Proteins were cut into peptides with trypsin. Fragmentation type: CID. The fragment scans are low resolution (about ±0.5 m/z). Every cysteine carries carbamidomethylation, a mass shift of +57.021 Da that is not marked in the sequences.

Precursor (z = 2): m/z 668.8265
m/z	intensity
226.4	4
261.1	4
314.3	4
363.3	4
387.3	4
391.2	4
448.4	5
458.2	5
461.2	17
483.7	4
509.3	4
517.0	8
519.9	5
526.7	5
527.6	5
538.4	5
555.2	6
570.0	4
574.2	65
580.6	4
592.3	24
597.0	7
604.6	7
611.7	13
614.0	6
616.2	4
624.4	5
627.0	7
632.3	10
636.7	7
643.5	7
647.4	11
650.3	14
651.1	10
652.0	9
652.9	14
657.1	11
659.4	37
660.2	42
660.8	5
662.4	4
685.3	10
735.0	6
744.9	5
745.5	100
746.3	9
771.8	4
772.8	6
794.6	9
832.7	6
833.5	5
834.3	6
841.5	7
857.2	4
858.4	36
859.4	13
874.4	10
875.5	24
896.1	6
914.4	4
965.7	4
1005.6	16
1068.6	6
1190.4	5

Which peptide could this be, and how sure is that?
EMAFIPGLDSEK
ID confidence: very strong, 99%

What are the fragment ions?
261.1,b2
461.2,b4-H2O or y4-NH3
574.2,b5-H2O
592.3,b5
660.2,p-H2O 2+
745.5,y7
858.4,y8
1005.6,y9

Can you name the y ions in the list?
y7, y8 and y9.

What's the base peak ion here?
m/z 745.5, ion y7, the last 7 residues (PGLDSEK), charge 1+.

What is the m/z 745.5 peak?
That peak, m/z 745.5, is y7: the last 7 residues (PGLDSEK), charge 1+.

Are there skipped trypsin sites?
No missed cleavages.